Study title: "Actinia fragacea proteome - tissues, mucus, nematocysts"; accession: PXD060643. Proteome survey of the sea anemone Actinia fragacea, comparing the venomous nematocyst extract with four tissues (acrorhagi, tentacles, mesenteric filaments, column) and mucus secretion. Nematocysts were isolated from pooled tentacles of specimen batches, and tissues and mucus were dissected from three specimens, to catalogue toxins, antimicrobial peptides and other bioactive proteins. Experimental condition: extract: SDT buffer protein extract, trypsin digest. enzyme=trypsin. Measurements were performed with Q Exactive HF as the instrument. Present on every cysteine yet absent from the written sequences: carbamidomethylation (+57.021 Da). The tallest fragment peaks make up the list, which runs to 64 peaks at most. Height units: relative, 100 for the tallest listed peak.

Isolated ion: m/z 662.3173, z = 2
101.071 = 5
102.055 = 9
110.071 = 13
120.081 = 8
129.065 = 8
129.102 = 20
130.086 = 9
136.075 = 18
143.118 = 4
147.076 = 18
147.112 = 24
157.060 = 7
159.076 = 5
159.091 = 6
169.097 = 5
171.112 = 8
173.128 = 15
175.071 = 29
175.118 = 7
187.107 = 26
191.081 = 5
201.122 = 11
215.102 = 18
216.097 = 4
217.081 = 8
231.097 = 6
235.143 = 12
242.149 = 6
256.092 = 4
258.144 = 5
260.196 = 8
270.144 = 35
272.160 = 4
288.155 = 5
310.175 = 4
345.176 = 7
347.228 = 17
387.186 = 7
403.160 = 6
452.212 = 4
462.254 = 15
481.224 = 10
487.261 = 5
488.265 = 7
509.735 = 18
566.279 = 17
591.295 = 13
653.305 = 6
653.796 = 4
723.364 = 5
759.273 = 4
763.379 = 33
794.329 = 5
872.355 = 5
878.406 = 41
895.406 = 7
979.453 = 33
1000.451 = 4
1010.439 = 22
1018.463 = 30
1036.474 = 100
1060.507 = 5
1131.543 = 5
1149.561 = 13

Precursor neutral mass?
It comes to 1322.620 Da, via (m/z − 1.00728) × 2.

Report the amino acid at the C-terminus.
Lysine, i.e. K.

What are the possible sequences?
1. SSLGTDTAEDSIK, probability 99%

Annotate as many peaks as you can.
102.06 (immonium E) | 129.10 (y1-H2O) | 130.09 (y1-NH3) | 143.12 (int. LG-CO) | 147.08 (a2) | 147.11 (y1) | 157.06 (b2-H2O) | 159.08 (int. GT) | 171.11 (int. LG) | 173.13 (int. SL-CO) | 175.07 (b2) | 201.12 (int. SL) | 217.08 (int. TD) | 258.14 (int. SLG) | 260.20 (y2) | 270.14 (b3-H2O) | 272.16 (int. LGT) | 288.16 (b3) | 345.18 (b4) | 347.23 (y3) | 387.19 (int. LGTD) | 462.25 (y4) | 481.22 (y9-H2O++) | 509.74 (y10-H2O++) | 566.28 (y11-H2O++) | 591.30 (y5) | 653.31 (parent-H2O++) | 653.80 (parent-NH3++) | 763.38 (y7) | 878.41 (y8) | 979.45 (y9) | 1018.46 (y10-H2O) | 1036.47 (y10) | 1131.54 (y11-H2O) | 1149.56 (y11)

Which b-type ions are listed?
b2, b3 and b4.

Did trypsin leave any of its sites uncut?
No missed cleavages.